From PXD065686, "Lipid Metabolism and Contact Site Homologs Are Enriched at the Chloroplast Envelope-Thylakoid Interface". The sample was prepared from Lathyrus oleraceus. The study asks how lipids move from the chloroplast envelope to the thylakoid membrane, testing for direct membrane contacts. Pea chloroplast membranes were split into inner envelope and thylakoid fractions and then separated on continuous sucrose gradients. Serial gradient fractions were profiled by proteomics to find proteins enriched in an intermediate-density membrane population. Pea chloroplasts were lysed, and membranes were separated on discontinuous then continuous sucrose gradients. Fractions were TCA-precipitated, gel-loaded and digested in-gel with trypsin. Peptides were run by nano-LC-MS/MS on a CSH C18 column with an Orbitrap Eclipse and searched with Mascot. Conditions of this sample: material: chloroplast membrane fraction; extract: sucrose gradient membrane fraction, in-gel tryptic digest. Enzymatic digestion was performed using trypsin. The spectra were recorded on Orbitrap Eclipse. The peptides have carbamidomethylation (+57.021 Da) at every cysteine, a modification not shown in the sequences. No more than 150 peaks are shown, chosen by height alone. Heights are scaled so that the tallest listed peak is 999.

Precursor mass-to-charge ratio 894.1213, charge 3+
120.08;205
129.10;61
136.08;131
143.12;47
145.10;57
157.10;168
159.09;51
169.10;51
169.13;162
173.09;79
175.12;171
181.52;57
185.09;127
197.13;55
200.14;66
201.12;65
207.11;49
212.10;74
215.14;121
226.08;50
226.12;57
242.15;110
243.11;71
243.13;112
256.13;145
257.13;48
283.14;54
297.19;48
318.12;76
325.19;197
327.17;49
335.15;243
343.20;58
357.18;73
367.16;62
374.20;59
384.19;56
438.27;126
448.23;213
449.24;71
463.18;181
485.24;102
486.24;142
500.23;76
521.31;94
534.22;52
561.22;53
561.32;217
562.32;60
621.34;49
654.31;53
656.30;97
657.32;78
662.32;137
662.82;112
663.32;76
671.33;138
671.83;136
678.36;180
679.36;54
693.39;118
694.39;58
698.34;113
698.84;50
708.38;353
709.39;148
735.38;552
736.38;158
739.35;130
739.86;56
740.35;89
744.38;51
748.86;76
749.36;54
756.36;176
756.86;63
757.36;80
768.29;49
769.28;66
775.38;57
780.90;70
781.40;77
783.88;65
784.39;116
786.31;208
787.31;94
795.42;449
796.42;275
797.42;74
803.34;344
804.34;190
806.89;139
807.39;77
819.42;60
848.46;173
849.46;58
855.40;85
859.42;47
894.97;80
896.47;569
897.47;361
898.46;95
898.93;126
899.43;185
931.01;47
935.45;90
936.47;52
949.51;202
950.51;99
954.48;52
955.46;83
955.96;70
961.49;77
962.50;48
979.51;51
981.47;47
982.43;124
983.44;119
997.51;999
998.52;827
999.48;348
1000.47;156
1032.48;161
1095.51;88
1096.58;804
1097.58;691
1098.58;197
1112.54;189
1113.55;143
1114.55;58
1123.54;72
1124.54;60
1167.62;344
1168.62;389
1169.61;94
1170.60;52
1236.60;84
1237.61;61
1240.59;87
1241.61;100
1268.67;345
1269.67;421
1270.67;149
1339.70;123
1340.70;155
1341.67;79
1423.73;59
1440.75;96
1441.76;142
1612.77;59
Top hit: LENQGNM[Oxidation]PVLQTATAVTTSFLICR (0.99)
PTMs: oxidation on M7
Error: +2.3 ppm
Matched intensity: 58%
Backbone bonds with an ion: 19 of 23
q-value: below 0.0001
From protein: Membrane protein YjcL (KIW84_012683, A0A9D5GX39)
Position in protein: 276-299
Protein's organism: Pisum sativum
Precursor neutral mass: 2679.342 Da
Identified fragments: y1 +R at 175.12, y2 +C at 335.15, y3 +I at 448.23, y4 +L at 561.32, y5 +F at 708.38, y6 +S at 795.42, y7 +T at 896.47, y8 +T at 997.51, y9 +V at 1096.58, y10 +A at 1167.62, y11 +T at 1268.67, y12 +A at 1339.70, y13 +T at 1440.75, b2 +LE at 243.13, b3 +N at 357.18, b4 +Q at 485.24, b6 +GN at 656.30, b7 +M[Oxidation] at 803.34, b10 +PVL at 1112.54, b11 +Q at 1240.59, y2-NH3 at 318.12, y8-H2O at 979.51, y13-NH3 at 1423.73, b7-NH3 at 786.31, b9-NH3 at 982.43, b10-NH3 at 1095.51, a2 at 215.14, internal TA-CO at 145.10, internal PV-CO at 169.13, internal TA at 173.09, internal PV at 197.13, internal VT at 201.12, internal LQ at 242.15, internal NQ at 243.11, internal LQT-H2O at 325.19, internal LQT at 343.20, internal PVLQ at 438.27, internal TSFL at 449.24, imm F at 120.08, y4 M+1 at 562.32, y5 M+1 at 709.39, b7-NH3 M+1 at 787.31, y6 M+1 at 796.42, y6 M+2 at 797.42, b7 M+1 at 804.34, y7 M+1 at 897.47, b9-NH3 M+1 at 983.44, y8 M+1 at 998.52, y9 M+1 at 1097.58, y9 M+2 at 1098.58, b10 M+1 at 1113.55, b10 M+2 at 1114.55, y10 M+1 at 1168.62, y11 M+1 at 1269.67, y11 M+2 at 1270.67, y12 M+1 at 1340.70